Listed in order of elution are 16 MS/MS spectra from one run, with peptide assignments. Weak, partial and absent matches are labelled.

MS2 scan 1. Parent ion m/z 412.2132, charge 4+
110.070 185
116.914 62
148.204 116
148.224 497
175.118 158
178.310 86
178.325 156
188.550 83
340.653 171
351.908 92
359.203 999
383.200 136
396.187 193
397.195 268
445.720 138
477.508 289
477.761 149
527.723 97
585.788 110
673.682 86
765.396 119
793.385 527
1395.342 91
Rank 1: HGPHHNIPPSNVPSR, probability 90%
Chemical formula: C71H108N26O20 | Calculated monoisotopic mass: 1644.8233 Da | Explained intensity: 55% | Precursor neutral mass: 1644.824 Da | Order taken from the database: H1-N6, P9-V12, P13-S14
Interpreted peaks: {"imm. H": 110.070, "y1": 175.118, "b6^2": 340.653, "y3": 359.203, "internal PPSN": 396.187, "b7^2": 397.195, "b8^2": 445.720, "b7": 793.385}

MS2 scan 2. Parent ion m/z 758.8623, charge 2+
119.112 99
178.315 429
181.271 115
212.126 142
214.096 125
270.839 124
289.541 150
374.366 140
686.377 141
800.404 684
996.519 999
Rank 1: ASM[Oxidation]SQPVPGTQANGR, probability 60%
Precursor neutral mass: 1515.710 Da
Interpreted peaks: {"y8": 800.404, "y10": 996.519}

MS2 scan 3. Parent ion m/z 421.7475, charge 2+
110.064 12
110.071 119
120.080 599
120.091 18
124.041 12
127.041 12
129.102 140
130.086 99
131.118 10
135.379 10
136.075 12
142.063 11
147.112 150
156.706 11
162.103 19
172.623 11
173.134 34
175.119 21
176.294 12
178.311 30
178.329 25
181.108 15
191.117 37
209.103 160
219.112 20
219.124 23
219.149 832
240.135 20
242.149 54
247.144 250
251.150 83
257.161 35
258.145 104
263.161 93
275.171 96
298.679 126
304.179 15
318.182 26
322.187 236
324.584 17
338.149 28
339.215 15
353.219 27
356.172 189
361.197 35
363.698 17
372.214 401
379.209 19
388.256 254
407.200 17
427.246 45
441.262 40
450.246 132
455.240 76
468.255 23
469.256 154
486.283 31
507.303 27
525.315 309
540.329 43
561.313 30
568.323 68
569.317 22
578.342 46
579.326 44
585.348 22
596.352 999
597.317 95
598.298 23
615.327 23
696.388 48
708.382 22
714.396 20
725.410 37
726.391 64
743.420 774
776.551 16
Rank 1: VFAHLQK, probability 99%
Chemical formula: C40H63N11O9 | Calculated monoisotopic mass: 841.4810 Da | Explained intensity: 88% | Precursor neutral mass: 841.480 Da | Order taken from the database: none
Interpreted peaks: {"imm. H": 110.071, "imm. F": 120.080, "y1-18": 129.102, "y1-17": 130.086, "y1": 147.112, "internal AH-28": 181.108, "internal FA-28": 191.117, "internal AH": 209.103, "internal FA": 219.112, "a2": 219.149, "internal LQ": 242.149, "b2": 247.144, "internal HL": 251.150, "y2-18": 257.161, "y2-17": 258.145, "y4^2": 263.161, "y2": 275.171, "y5^2": 298.679, "b3": 318.182, "internal AHL": 322.187, "internal FAH": 356.172, "y6-17^2": 363.698, "y6^2": 372.214, "internal HLQ": 379.209, "y3": 388.256, "a4": 427.246, "internal AHLQ": 450.246, "b4": 455.240, "internal FAHL": 469.256, "y4-18": 507.303, "y4": 525.315, "a5": 540.329, "b5": 568.323, "y5-17": 579.326, "y5": 596.352, "b6": 696.388, "y6-17": 726.391, "y6": 743.420}

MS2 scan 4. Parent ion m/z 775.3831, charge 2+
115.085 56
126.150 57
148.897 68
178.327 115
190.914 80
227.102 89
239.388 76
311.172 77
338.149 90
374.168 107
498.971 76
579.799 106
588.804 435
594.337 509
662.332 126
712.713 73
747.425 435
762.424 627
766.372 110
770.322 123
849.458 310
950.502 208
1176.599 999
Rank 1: AASGSPETSPAPPGPAR, probability 90%
Chemical formula: C65H104N20O24 | Calculated monoisotopic mass: 1548.7532 Da | Explained intensity: 74% | Protein: BY PROTMAP: gi|342319566|gb|EGU11513.1| Proteophosphoglycan ppg4 [Rhodotorula glutinis ATCC 204091] (FGENESH: predicted gene_6.22, A0A0K3CBW3) | Protein positions: 64-80 | Protein's organism: Rhodotorula toruloides | Precursor neutral mass: 1548.752 Da | Order taken from the database: A1-S5, P6-E7, P10-A11, P12-R17
Interpreted peaks: {"a2": 115.085, "internal PE": 227.102, "b5": 374.168, "y12-18^2": 579.799, "y12^2": 588.804, "y6": 594.337, "y8": 762.424, "precursor-18^2": 766.372, "b9-18": 770.322, "y9": 849.458, "y10": 950.502, "y12": 1176.599}

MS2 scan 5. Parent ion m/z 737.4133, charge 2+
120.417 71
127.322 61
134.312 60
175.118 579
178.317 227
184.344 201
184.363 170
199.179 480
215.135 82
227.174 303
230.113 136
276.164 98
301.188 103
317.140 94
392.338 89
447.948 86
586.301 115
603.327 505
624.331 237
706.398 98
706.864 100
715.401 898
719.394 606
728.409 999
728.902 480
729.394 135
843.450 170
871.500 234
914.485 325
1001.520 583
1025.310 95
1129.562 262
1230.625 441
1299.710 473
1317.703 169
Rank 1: LLTQSATRPVMTR, probability 90%
Chemical formula: C62H112N20O19S | Calculated monoisotopic mass: 1472.8133 Da | Explained intensity: 75% | Precursor neutral mass: 1472.812 Da | Order taken from the database: T3-T7, P9-M11
Interpreted peaks: {"y1": 175.118, "a2": 199.179, "b2": 227.174, "internal TQ": 230.113, "y2": 276.164, "y5-17": 586.301, "y5": 603.327, "y11^2": 624.331, "b7": 715.401, "precursor-18^2": 728.409, "precursor-17^2": 728.902, "y7-17": 843.450, "b8": 871.500, "y8-17": 914.485, "y9-17": 1001.520, "y10-17": 1129.562, "y11-17": 1230.625, "b12": 1299.710}

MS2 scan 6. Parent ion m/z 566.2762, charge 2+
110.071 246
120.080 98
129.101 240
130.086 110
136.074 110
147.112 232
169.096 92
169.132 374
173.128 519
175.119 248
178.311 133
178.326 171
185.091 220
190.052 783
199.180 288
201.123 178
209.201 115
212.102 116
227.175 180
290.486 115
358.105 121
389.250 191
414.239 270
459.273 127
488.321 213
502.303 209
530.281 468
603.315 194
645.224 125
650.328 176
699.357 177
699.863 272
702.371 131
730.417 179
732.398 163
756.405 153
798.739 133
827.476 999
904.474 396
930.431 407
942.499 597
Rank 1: [Acetyl]-M[Oxidation]DPNGAVTIR, probability 99%
Chemical formula: C46H78N14O17S | Calculated monoisotopic mass: 1130.5390 Da | Explained intensity: 34% | Precursor neutral mass: 1130.538 Da | Order taken from the database: N4-A6, T8-I9
Interpreted peaks: {"y1": 175.119, "b1": 190.052, "y3": 389.250, "y8^2": 414.239, "y4": 488.321, "y7": 730.417, "y8": 827.476, "y9": 942.499}

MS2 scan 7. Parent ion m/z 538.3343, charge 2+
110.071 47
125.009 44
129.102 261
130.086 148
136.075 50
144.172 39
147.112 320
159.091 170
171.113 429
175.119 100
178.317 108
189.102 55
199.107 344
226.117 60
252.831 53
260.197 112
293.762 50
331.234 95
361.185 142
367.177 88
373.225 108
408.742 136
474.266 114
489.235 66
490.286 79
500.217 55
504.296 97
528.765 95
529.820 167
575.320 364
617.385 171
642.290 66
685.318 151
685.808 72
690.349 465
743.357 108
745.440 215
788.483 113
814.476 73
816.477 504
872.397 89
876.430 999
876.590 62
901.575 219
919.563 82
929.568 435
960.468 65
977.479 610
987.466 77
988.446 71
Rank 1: RYLALQALK, probability 98%
Chemical formula: C50H86N14O12 | Calculated monoisotopic mass: 1074.6550 Da | Explained intensity: 35% | Precursor neutral mass: 1074.654 Da | Order taken from the database: Y2-A4
Interpreted peaks: {"y1-18": 129.102, "y1-17": 130.086, "imm. Y": 136.075, "y1": 147.112, "y2": 260.197, "y3": 331.234, "b6^2": 373.225, "b7^2": 408.742, "b4": 504.296, "precursor-17^2": 529.820, "b5": 617.385, "b6": 745.440, "a7": 788.483, "b7": 816.477, "y8": 919.563, "b8": 929.568}

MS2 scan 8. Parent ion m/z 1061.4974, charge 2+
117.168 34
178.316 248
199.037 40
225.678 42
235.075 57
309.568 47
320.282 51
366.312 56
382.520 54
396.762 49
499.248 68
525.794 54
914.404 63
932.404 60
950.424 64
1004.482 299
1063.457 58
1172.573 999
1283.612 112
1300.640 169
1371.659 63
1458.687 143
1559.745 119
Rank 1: M[Oxidation]SSLGATSAQPAPSTAGGDLMR, probability 90%
Chemical formula: C85H144N26O33S2 | Calculated monoisotopic mass: 2120.9831 Da | Explained intensity: 71% | Precursor neutral mass: 2120.980 Da | Order taken from the database: M1-S2, S3-A6, P11-A12, P13-R22
Interpreted peaks: {"b2": 235.075, "b6-64": 499.248, "b10": 950.424, "y10": 1004.482, "y12": 1172.573, "y13-17": 1283.612, "y13": 1300.640, "y14": 1371.659, "y15": 1458.687, "y16": 1559.745}

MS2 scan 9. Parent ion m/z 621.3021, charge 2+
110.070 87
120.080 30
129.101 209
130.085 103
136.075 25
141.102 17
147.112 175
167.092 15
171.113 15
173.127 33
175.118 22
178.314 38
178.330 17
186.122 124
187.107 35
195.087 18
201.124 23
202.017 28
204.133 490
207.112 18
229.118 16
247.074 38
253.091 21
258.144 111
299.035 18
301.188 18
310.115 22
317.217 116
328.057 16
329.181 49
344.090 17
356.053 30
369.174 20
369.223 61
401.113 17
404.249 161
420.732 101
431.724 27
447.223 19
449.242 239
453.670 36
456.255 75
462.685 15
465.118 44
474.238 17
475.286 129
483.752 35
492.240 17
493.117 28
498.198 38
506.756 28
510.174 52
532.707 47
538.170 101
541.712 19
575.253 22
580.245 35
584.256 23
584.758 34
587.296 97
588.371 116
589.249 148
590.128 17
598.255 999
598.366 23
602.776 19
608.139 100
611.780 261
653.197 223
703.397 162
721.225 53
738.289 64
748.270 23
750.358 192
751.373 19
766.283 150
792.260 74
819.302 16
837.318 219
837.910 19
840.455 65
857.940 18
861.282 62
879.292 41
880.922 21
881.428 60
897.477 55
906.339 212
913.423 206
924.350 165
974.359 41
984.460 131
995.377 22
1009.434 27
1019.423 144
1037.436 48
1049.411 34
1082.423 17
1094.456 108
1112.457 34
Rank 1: SGLAYYMSPPR, probability 90%
Chemical formula: C56H84N14O16S | Calculated monoisotopic mass: 1240.5910 Da | Explained intensity: 13% | Precursor neutral mass: 1240.590 Da | Order taken from the database: S1-L3
Interpreted peaks: {"imm. Y": 136.075, "y1": 175.118, "b3": 258.144, "a4": 301.188, "b4": 329.181, "y3": 369.223, "y4": 456.255, "b5-18": 474.238, "b5": 492.240, "y5": 587.296, "y6": 750.358, "y7": 913.423, "y8": 984.460}

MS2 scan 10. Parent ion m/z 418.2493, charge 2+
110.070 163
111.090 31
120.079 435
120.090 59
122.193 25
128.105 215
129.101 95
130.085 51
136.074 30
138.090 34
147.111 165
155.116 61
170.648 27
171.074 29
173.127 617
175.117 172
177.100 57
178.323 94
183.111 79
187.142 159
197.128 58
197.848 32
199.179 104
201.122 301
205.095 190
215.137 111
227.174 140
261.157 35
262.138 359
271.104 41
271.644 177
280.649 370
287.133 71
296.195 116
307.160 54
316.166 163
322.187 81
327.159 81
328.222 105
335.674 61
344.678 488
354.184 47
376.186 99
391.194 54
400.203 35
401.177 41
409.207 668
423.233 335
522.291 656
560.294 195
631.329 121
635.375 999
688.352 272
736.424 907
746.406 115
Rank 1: VTILFDK, probability 99%
Chemical formula: C40H66N8O11 | Calculated monoisotopic mass: 834.4851 Da | Explained intensity: 61% | Precursor neutral mass: 834.484 Da | Order taken from the database: none
Interpreted peaks: {"imm. F": 120.079, "y1-18": 129.101, "y1-17": 130.085, "y1": 147.111, "a2": 173.127, "b2-18": 183.111, "internal TI-28": 187.142, "internal TI-18": 197.128, "internal IL-28": 199.179, "b2": 201.122, "internal TI": 215.137, "internal IL": 227.174, "internal LF": 261.157, "y2": 262.138, "b3-18": 296.195, "internal TIL": 328.222, "internal LFD": 376.186, "y3-18": 391.194, "y3": 409.207, "y4": 522.291, "y5": 635.375, "y6": 736.424}

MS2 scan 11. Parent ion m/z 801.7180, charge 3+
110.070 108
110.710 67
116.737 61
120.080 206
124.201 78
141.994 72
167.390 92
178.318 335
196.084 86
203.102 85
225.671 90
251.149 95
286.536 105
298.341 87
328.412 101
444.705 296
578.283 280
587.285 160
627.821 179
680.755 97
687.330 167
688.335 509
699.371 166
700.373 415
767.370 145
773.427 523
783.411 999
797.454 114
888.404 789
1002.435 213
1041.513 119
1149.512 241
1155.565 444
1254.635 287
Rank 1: ESTLRPIDENVFNPDNNAETK, probability 90%
Chemical formula: C101H159N29O39 | Calculated monoisotopic mass: 2402.1350 Da | Explained intensity: 41% | Precursor neutral mass: 2402.132 Da | Order taken from the database: E1-I7, D8-E9, P14-K21
Interpreted peaks: {"imm. F": 120.080, "y8^2": 444.705, "b10^2": 578.283, "b11^2": 627.821, "b7": 797.454, "y8": 888.404, "y9": 1002.435, "b9": 1041.513, "y10": 1149.512, "b10": 1155.565, "b11": 1254.635}

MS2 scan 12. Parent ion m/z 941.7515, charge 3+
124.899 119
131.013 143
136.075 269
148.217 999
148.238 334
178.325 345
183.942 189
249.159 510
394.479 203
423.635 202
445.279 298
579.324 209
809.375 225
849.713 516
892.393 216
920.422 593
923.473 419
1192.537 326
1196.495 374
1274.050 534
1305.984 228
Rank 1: YIYGGHVAEFM[Oxidation]ETLEEEDDERFK, probability 60%
Precursor neutral mass: 2822.233 Da
Interpreted peaks: {"imm. Y": 136.075, "a2": 249.159, "y4": 579.324, "y6": 809.375, "y7-18": 920.422, "y20^2": 1192.537, "y9": 1196.495, "y21^2": 1274.050}

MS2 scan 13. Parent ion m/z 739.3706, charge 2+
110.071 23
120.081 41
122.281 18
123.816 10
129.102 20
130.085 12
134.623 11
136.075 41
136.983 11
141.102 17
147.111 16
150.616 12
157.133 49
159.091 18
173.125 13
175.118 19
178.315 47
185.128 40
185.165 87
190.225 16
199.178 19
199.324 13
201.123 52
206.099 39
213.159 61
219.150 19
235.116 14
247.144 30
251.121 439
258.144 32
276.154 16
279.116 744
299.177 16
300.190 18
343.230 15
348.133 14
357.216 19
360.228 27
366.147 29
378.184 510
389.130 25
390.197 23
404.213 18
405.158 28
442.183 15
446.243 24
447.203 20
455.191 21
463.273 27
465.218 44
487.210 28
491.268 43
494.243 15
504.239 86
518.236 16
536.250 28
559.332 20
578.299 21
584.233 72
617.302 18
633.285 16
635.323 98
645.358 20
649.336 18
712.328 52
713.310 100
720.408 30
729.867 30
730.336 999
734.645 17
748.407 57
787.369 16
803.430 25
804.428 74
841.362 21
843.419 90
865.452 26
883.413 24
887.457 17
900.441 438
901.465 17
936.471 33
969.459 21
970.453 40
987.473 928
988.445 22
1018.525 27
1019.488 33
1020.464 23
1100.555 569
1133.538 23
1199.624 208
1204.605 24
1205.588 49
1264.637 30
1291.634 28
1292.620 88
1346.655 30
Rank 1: MFVISGLPENNEK, probability 99%
Chemical formula: C65H104N16O21S | Calculated monoisotopic mass: 1476.7283 Da | Explained intensity: 81% | Precursor neutral mass: 1476.727 Da | Order taken from the database: M1-F2
Interpreted peaks: {"imm. F": 120.081, "y1-18": 129.102, "y1-17": 130.085, "y1": 147.111, "internal VI-28": 185.165, "internal IS": 201.123, "internal VI": 213.159, "internal FV-28": 219.150, "internal FV": 247.144, "a2": 251.121, "y2-18": 258.144, "y2": 276.154, "b2": 279.116, "internal VIS": 300.190, "internal FVI": 360.228, "b3": 378.184, "y3": 390.197, "internal PENN": 455.191, "a4": 463.273, "y4-17": 487.210, "b4": 491.268, "y9^2": 494.243, "y4": 504.239, "b5": 578.299, "internal PENNE": 584.233, "y5": 633.285, "b6": 635.323, "y6-18": 712.328, "y6-17": 713.310, "a7": 720.408, "y6": 730.336, "b7": 748.407, "y7": 843.419, "y8-17": 883.413, "y8": 900.441, "y9-18": 969.459, "y9-17": 970.453, "y9": 987.473, "y10": 1100.555, "y11": 1199.624}

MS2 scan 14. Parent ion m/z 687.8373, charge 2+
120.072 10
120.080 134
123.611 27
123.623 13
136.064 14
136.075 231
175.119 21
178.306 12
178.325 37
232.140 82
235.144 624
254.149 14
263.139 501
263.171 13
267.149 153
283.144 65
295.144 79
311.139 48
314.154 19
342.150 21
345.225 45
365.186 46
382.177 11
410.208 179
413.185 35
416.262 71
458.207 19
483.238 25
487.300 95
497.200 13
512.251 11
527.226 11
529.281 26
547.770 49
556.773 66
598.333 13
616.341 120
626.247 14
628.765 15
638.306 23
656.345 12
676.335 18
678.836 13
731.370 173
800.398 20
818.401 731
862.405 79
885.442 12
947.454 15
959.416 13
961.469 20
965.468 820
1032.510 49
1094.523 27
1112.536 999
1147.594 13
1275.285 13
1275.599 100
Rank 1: VYFFSDEAALGR, probability 99%
Chemical formula: C64H91N15O19 | Calculated monoisotopic mass: 1373.6616 Da | Explained intensity: 91% | Precursor neutral mass: 1373.660 Da | Order taken from the database: none
Interpreted peaks: {"imm. F": 120.080, "imm. Y": 136.075, "y1": 175.119, "y2": 232.140, "a2": 235.144, "b2": 263.139, "internal FF-28": 267.149, "internal YF-28": 283.144, "internal FF": 295.144, "internal YF": 311.139, "y3": 345.225, "internal FFS": 382.177, "b3": 410.208, "y4": 416.262, "internal YFF": 458.207, "y9^2": 483.238, "y5": 487.300, "internal FFSD": 497.200, "y10-18^2": 547.770, "y10^2": 556.773, "y6-18": 598.333, "y6": 616.341, "y11^2": 638.306, "precursor-18^2": 678.836, "y7": 731.370, "y8-18": 800.398, "y8": 818.401, "y9-18": 947.454, "b8": 959.416, "y9": 965.468, "y10-18": 1094.523, "y10": 1112.536, "y11": 1275.599}

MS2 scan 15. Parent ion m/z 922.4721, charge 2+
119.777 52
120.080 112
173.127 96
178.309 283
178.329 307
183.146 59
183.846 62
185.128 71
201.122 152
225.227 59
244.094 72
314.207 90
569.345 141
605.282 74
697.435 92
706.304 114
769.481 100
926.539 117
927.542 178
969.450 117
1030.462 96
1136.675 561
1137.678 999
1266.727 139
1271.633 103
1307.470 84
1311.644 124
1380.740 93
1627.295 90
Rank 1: SLLAALNGSQGNILDDDK, probability 60%
Precursor neutral mass: 1842.930 Da
Interpreted peaks: {"a2": 173.127, "b2": 201.122, "b3": 314.207, "y5": 605.282}

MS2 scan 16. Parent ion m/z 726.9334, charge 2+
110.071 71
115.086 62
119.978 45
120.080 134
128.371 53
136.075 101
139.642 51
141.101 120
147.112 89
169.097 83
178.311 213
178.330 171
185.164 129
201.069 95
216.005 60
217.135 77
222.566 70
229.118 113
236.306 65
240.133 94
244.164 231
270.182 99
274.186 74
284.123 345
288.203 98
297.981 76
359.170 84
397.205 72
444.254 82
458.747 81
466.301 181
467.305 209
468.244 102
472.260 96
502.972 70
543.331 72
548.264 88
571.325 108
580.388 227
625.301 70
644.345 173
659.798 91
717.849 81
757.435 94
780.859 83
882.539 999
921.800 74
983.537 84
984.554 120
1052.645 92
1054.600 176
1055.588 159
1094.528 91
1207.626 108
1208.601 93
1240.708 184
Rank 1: VLGMAVPGVVAGVVGK, probability 90%
Chemical formula: C66H117N17O17S | Calculated monoisotopic mass: 1451.8534 Da | Explained intensity: 26% | Protein: BY PROTMAP: gi|472586270|gb|EMS23798.1| integral membrane protein [Rhodosporidium toruloides NP11] gi|647397644|emb|CDR40853.1| RHTO0S05e07954g1_1 [Rhodosporidium toruloides] (FGENESH: predicted gene_12.188, A0A0K3CN97) | Protein positions: 456-471 | Protein's organism: Rhodotorula toruloides | Precursor neutral mass: 1451.852 Da | Order taken from the database: V1-L2, P7-G15
Interpreted peaks: {"y1": 147.112, "a2": 185.164, "b3": 270.182, "b5": 472.260, "a6": 543.331, "b6": 571.325, "y10": 882.539, "y12": 1052.645, "y14": 1240.708}

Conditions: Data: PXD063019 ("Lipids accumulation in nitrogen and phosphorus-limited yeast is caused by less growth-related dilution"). Species in the dataset: Yarrowia lipolytica and Rhodotorula toruloides. The study tests whether lipid accumulation in nitrogen- or phosphorus-limited oleaginous yeasts comes from higher lipid biosynthetic flux or from less dilution by growth, using 13C-glucose tracing and quantitative proteomics in Rhodotorula toruloides and Yarrowia lipolytica. These runs are label-free, absolute-quantification proteomics of R. toruloides lysate spiked with the UPS2 standard and fractionated by reverse-phase HPLC. The sample: strain: IFO0880; material: cells; method: label-free data-dependent acquisition, Orbitrap Fusion Lumos. Protease: trypsin. Peptides were fragmented with HCD.